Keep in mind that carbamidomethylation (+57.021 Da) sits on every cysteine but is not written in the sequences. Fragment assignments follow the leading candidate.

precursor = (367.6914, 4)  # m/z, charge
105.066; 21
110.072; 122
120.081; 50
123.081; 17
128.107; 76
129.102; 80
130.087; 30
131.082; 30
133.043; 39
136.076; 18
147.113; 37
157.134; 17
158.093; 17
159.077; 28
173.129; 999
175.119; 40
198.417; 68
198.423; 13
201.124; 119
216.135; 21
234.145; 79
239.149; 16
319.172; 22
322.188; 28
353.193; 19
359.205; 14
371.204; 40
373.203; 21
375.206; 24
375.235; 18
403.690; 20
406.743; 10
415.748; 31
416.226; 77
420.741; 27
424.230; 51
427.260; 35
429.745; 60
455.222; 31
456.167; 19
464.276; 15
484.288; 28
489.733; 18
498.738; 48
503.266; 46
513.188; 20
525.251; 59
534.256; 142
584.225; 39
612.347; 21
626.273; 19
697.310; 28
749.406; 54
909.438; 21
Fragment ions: 147.113 is y1, 234.145 is y2, 371.204 is y3, 484.288 is y4, 612.347 is y5, 749.406 is y6, 375.206 is y6^2+, 909.438 is y7, 455.222 is y7^2+, 498.738 is y8^2+, 534.256 is y9^2+, 201.124 is b2, 129.102 is y1-H2O, 130.087 is y1-NH3, 216.135 is y2-H2O, 353.193 is y3-H2O, 489.733 is y8-H2O^2+, 525.251 is y9-H2O^2+, 173.129 is a2, 131.082 is internal AS-CO, 159.077 is internal AS, 456.167 is internal ASCH, 513.188 is internal SCHQ, 110.072 is immonium H, 133.043 is immonium C(cam)
Ranking:
1. SISLASCHQLHSK 0.99
Mods: only the fixed ones; Formula: C61H102N20O20S; Mass error: +4.4 ppm; Bond coverage: 10 of 12; Organism: Homo sapiens; Order not shown by the fragments: S1-I2, S3-L4

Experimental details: The analysed material came from Homo sapiens. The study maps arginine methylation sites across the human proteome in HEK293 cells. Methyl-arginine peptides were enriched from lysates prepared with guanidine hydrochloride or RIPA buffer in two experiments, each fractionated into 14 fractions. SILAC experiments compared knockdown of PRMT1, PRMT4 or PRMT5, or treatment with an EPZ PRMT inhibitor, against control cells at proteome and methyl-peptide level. The sample: strain: HEK293; material: cells; fraction: 01. Enzyme: trypsin. For these spectra the fragmentation method was HCD.